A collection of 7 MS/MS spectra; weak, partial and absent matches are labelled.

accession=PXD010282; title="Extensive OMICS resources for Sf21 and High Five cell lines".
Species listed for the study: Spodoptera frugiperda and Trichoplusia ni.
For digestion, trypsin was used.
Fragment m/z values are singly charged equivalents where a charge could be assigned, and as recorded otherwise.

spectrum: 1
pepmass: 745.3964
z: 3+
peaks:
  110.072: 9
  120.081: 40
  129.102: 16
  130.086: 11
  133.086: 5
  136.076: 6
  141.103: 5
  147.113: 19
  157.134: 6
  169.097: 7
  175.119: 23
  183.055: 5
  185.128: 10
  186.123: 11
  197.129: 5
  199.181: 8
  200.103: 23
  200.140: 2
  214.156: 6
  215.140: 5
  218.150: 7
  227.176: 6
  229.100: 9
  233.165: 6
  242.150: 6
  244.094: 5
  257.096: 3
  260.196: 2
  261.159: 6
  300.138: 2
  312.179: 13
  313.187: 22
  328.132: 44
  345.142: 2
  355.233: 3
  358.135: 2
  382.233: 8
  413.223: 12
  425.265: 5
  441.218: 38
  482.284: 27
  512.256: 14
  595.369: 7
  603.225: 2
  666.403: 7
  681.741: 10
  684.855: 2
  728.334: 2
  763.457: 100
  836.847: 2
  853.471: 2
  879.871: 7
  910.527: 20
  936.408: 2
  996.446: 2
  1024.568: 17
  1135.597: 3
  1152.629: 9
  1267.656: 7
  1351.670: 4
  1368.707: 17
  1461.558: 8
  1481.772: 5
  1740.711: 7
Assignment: C[Pyro-carbamidomethyl]IALAQLLTDQNFPAIGIHR - fair, 75%; alternatively something unlisted - speculative, 25%
Fragment annotation:
| m/z | ion |
|---|---|
| 175.119 | y1 |
| 312.179 | y2 |
| 425.265 | y3 |
| 482.284 | y4 |
| 595.369 | y5 |
| 666.403 | y6 |
| 763.457 | y7 |
| 382.233 | y7^2+ |
| 910.527 | y8 |
| 1024.568 | y9 |
| 1152.629 | y10 |
| 1267.656 | y11 |
| 1368.707 | y12 |
| 684.855 | y12^2+ |
| 257.096 | b2 |
| 328.132 | b3 |
| 441.218 | b4 |
| 512.256 | b5 |
| 1135.597 | y10-NH3 |
| 1351.670 | y12-NH3 |
| 229.100 | a2 |
| 300.138 | a3 |
| 413.223 | a4 |
| 141.103 | PA-CO internal |
| 157.134 | IA-CO internal |
| 169.097 | PA internal |
| 185.128 | IA internal |
| 197.129 | LT-H2O internal |
| 199.181 | LL-CO internal |
| 200.103 | AQ internal |
| 214.156 | QL-CO internal |
| 215.140 | LT internal |
| 227.176 | LL internal |
| 242.150 | QL internal |
| 244.094 | DQ internal |
| 313.187 | LAQ internal |
| 345.142 | TDQ internal |
| 355.233 | QLL internal |
| 358.135 | DQN internal |
| 110.072 | immonium H |
| 120.081 | immonium F |

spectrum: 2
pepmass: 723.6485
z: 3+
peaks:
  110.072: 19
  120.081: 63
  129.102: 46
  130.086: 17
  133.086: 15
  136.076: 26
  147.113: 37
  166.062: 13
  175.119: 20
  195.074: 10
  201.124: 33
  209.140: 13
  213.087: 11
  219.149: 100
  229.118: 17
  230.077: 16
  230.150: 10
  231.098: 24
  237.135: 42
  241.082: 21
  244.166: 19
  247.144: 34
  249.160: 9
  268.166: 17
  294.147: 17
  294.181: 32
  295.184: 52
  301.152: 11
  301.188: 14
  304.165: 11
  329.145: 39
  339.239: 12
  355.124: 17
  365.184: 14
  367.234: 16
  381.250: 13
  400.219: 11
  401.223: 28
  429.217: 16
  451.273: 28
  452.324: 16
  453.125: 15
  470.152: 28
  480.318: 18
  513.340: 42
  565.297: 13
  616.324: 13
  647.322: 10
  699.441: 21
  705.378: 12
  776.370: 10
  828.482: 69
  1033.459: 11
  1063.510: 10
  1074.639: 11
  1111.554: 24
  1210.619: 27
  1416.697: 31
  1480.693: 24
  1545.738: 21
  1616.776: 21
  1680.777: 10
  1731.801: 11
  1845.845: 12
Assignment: EENDAESATVRDEIEDAM[Oxidation]K selected as M+1 - good, 90%
Fragment annotation:
| m/z | ion |
|---|---|
| 147.113 | y1 |
| 294.147 | y2 |
| 365.184 | y3 |
| 1480.693 | y13 |
| 1680.777 | y15 |
| 129.102 | y1-H2O |
| 130.086 | y1-NH3 |
| 230.150 | y2-CH4SO |
| 301.188 | y3-CH4SO |
| 1416.697 | y13-CH4SO |
| 1545.738 | y14-CH4SO |
| 1616.776 | y15-CH4SO |
| 1731.801 | y16-CH4SO |
| 1845.845 | y17-CH4SO |
| 241.082 | b2-H2O |
| 355.124 | b3-H2O |
| 470.152 | b4-H2O |
| 231.098 | a2 |

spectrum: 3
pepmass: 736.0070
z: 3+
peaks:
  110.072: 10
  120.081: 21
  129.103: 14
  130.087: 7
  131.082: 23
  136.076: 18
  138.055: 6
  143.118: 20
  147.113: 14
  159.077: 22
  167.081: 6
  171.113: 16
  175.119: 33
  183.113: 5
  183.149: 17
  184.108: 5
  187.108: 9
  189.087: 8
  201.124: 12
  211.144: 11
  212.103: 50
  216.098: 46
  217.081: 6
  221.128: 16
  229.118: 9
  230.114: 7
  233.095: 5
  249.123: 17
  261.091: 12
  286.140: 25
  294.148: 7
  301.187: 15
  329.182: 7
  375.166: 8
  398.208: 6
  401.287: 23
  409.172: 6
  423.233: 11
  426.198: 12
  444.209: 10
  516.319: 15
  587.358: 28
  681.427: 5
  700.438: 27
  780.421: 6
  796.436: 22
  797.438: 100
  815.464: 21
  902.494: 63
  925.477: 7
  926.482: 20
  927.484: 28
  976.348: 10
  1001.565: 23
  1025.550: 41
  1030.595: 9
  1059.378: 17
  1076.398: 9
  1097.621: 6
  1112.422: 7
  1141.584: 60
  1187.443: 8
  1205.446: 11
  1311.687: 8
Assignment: DTM[Oxidation]QHW[Dioxidation]ETQVSDIADIIR - fair, 80%; alternatively something unlisted - speculative, 20%
Fragment annotation:
| m/z | ion |
|---|---|
| 175.119 | y1 |
| 401.287 | y3 |
| 516.319 | y4 |
| 587.358 | y5 |
| 700.438 | y6 |
| 815.464 | y7 |
| 902.494 | y8 |
| 1001.565 | y9 |
| 217.081 | b2 |
| 976.348 | b7 |
| 1205.446 | b9 |
| 1059.378 | b8-H2O |
| 1187.443 | b9-H2O |
| 189.087 | a2 |
| 329.182 | TQV internal |
| 110.072 | immonium H |

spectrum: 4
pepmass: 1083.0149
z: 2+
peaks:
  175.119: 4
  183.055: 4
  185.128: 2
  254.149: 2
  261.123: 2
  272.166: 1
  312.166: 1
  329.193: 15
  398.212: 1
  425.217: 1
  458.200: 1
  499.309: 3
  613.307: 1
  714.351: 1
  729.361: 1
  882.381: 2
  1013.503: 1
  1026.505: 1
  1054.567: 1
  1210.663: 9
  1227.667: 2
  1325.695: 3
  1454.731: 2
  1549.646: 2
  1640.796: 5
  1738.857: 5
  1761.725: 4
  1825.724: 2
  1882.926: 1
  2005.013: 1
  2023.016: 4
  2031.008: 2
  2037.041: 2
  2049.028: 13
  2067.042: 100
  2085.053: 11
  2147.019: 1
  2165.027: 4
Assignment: ALLEGEEDRLNLTSQS[Phospho]PGR - good, 95%
Fragment annotation:
| m/z | ion |
|---|---|
| 175.119 | y1 |
| 329.193 | y3 |
| 185.128 | b2 |
| 312.166 | y3-NH3 |
| 398.212 | y4-H3PO4 |
| 613.307 | y6-H3PO4 |
| 714.351 | y7-H3PO4 |
| 1054.567 | y10-H3PO4 |
| 1210.663 | y11-H3PO4 |
| 1325.695 | y12-H3PO4 |
| 1640.796 | y15-H3PO4 |
| 1882.926 | y17-H3PO4 |
| 1738.857 | b16-H3PO4 |
| 2165.027 | prec |

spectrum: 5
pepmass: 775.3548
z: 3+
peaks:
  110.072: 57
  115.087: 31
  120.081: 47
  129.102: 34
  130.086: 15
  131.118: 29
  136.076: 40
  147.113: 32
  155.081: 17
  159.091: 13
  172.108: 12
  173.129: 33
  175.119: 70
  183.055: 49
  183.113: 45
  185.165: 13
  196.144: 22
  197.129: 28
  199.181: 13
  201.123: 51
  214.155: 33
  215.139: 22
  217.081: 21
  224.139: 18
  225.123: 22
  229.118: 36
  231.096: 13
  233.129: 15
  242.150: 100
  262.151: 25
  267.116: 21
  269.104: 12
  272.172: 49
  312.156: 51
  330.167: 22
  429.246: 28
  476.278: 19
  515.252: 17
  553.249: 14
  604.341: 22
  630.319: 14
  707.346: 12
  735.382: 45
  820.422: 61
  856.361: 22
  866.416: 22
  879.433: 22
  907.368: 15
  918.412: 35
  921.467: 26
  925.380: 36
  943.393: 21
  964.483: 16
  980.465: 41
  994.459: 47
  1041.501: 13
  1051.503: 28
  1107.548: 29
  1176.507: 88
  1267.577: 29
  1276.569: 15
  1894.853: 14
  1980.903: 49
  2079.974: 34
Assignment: HMNLGSTDSISEANMMQTISR selected as M+1 - firm, 99%
Fragment annotation:
| m/z | ion |
|---|---|
| 175.119 | y1 |
| 262.151 | y2 |
| 476.278 | y4 |
| 604.341 | y5 |
| 735.382 | y6 |
| 866.416 | y7 |
| 980.465 | y8 |
| 1051.503 | y9 |
| 1267.577 | y11 |
| 269.104 | b2 |
| 553.249 | b5 |
| 856.361 | b8 |
| 943.393 | b9 |
| 925.380 | b9-H2O |
| 312.156 | ISE-H2O internal |
| 330.167 | ISE internal |
| 110.072 | immonium H |

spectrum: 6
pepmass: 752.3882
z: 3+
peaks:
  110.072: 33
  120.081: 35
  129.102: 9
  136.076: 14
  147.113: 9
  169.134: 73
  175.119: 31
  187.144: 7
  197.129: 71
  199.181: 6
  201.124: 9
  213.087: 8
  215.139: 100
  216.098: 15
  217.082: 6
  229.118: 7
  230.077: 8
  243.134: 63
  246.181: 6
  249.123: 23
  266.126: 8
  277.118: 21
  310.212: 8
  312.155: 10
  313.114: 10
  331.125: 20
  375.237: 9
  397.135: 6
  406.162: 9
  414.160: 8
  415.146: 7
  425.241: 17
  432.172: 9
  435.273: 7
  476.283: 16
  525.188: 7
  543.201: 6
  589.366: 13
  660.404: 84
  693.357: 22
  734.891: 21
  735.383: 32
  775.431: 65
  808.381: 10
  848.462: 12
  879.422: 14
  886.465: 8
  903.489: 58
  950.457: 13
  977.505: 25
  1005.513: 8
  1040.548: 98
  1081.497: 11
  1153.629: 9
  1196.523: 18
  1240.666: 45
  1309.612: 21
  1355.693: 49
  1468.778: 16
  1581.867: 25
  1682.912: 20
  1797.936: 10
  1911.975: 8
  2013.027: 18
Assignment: IETNDTLLDSIHQN[Deamidated]AITSIR - firm, 99%
Protein's organism: Spodoptera frugiperda
Fragment annotation:
| m/z | ion |
|---|---|
| 175.119 | y1 |
| 375.237 | y3 |
| 476.283 | y4 |
| 589.366 | y5 |
| 660.404 | y6 |
| 775.431 | y7 |
| 903.489 | y8 |
| 1040.548 | y9 |
| 1153.629 | y10 |
| 1240.666 | y11 |
| 1355.693 | y12 |
| 1468.778 | y13 |
| 734.891 | y13^2+ |
| 1581.867 | y14 |
| 1682.912 | y15 |
| 1797.936 | y16 |
| 1911.975 | y17 |
| 2013.027 | y18 |
| 243.134 | b2 |
| 886.465 | y8-NH3 |
| 215.139 | a2 |
| 201.124 | SI internal |
| 216.098 | TN internal |
| 217.082 | DT internal |
| 229.118 | LD internal |
| 230.077 | ND internal |
| 266.126 | HQ internal |
| 313.114 | TND-H2O internal |
| 331.125 | TND internal |
| 432.172 | TNDT internal |
| 110.072 | immonium H |

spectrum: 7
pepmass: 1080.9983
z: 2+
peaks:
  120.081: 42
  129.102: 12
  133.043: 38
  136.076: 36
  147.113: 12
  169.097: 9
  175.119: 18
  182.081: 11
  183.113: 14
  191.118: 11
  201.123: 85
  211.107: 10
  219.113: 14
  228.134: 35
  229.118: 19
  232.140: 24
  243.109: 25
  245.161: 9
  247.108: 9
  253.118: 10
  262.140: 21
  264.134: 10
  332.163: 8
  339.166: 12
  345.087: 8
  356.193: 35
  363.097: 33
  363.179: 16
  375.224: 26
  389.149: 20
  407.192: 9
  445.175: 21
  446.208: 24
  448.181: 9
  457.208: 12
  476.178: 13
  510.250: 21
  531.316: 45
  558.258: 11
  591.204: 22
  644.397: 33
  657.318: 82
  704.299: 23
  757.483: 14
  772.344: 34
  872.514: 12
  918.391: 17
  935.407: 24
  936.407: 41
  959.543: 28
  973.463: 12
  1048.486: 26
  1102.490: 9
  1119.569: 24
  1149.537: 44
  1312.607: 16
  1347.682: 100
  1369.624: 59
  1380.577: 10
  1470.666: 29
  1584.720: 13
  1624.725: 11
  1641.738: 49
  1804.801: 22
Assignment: LNQYGNTGYTLYDFFMGR selected as M+1 - firm, 99%
Fragment annotation:
| m/z | ion |
|---|---|
| 175.119 | y1 |
| 232.140 | y2 |
| 363.179 | y3 |
| 510.250 | y4 |
| 657.318 | y5 |
| 772.344 | y6 |
| 935.407 | y7 |
| 1048.486 | y8 |
| 1149.537 | y9 |
| 1312.607 | y10 |
| 1369.624 | y11 |
| 1470.666 | y12 |
| 1584.720 | y13 |
| 1641.738 | y14 |
| 1804.801 | y15 |
| 228.134 | b2 |
| 356.193 | b3 |
| 211.107 | b2-NH3 |
| 339.166 | b3-NH3 |
| 243.109 | NQ internal |
| 120.081 | immonium F |
| 136.076 | immonium Y |
| 936.407 | y7 M+1 |